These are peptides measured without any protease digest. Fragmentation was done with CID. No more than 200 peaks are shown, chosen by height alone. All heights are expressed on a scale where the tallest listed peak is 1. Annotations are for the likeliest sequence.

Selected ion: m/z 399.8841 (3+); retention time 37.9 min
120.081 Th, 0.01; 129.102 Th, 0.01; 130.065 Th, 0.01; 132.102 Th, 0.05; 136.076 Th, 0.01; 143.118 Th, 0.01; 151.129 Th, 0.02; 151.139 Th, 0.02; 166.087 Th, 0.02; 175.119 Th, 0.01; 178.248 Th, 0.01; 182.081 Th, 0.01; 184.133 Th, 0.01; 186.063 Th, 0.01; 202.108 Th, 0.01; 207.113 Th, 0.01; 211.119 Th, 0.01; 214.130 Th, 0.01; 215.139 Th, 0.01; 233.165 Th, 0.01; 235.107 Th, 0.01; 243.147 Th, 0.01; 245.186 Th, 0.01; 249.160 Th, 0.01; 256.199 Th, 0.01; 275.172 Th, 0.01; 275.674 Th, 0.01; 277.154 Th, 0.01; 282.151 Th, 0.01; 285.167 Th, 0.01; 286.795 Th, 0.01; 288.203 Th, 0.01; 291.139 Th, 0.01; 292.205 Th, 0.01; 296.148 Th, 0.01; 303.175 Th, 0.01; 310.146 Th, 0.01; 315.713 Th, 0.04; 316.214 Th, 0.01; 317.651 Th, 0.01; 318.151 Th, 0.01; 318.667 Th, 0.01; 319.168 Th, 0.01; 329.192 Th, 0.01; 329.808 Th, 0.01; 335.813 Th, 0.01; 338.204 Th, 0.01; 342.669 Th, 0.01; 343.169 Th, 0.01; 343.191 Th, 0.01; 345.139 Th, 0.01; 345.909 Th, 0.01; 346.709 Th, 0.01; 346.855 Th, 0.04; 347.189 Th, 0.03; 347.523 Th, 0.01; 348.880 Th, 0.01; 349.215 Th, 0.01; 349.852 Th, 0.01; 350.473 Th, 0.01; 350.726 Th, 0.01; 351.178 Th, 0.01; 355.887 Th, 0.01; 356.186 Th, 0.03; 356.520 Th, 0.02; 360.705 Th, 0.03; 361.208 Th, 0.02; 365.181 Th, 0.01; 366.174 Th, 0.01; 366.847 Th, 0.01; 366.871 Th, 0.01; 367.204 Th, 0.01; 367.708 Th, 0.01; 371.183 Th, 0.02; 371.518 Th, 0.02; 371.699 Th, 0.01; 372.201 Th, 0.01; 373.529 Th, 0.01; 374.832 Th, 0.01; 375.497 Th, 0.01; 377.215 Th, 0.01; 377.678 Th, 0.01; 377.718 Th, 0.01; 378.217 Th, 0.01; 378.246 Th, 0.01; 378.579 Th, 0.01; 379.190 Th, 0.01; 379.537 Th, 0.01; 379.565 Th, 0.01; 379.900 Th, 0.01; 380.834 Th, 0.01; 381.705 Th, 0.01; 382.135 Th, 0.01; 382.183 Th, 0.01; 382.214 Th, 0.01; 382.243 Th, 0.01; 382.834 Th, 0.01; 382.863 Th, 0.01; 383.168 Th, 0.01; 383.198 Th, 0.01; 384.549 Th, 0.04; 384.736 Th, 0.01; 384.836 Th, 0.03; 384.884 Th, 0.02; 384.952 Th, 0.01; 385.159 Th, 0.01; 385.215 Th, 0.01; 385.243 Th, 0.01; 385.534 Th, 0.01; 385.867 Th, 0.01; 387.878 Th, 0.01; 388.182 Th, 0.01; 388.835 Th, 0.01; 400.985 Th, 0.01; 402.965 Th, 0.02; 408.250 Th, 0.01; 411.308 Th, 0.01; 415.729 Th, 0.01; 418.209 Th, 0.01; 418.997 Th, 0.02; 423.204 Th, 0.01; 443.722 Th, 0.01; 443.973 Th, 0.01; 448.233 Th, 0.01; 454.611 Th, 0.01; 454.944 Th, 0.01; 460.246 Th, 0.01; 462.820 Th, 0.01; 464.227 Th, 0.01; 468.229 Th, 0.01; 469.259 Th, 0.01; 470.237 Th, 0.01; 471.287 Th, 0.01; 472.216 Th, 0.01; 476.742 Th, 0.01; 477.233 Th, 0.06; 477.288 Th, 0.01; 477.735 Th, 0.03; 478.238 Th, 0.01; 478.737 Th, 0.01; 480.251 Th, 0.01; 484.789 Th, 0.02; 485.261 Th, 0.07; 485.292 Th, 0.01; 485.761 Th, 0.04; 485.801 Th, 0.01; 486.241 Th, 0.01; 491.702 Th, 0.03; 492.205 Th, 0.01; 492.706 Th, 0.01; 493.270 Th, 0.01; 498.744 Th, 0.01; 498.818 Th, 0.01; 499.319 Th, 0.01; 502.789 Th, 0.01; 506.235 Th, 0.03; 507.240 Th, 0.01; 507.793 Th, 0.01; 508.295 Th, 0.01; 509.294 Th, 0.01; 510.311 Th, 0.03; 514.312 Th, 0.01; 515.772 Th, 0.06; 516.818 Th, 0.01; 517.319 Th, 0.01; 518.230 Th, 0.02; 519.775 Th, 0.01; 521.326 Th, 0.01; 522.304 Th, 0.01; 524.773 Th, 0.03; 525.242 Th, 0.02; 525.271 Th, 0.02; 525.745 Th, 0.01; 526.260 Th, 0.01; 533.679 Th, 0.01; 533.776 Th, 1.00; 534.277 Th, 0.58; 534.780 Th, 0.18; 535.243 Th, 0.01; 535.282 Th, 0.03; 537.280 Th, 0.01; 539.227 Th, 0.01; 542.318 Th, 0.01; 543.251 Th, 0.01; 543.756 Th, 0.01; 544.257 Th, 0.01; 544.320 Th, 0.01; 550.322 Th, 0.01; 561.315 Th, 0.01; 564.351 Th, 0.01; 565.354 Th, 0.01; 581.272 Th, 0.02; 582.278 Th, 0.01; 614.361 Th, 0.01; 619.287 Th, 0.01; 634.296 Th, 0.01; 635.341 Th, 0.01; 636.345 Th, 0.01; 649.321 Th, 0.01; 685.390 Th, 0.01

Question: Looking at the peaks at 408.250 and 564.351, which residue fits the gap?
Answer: A difference of 156.101 is observed; it matches arginine (R), residue mass 156.101.

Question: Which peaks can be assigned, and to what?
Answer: y1 (132.102); Imm-Y (136.076); b2-NH3 (211.119); y2 (245.186); int YL-CO (249.160); int YL (277.154); int QR (285.167); b5++ (317.651); b5++ 13C (318.151); y5++ (346.709); y3 (408.250); int QRY (448.233); b7-H2O++ (468.229); b7++ (477.233); b7++ 13C (477.735); a4 (478.238); b4 (506.235); b4 13C (507.240); b8-H2O++ (524.773); b8-H2O++ 13C (525.271); b8++ (533.776); b8++ 13C (534.277); b8++ 13C2 (534.780); b8++ 13C3 (535.282); int QRYL (561.315); y4 (564.351); y4 13C (565.354); b5 (634.296)

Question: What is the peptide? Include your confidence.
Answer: ARYDQRYLI (confidence 99%)

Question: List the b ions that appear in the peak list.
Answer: b4, b5, b7 and b8.

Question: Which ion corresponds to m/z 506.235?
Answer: The m/z 506.235 peak is b4, meaning the first 4 residues (ARYD), charge 1+.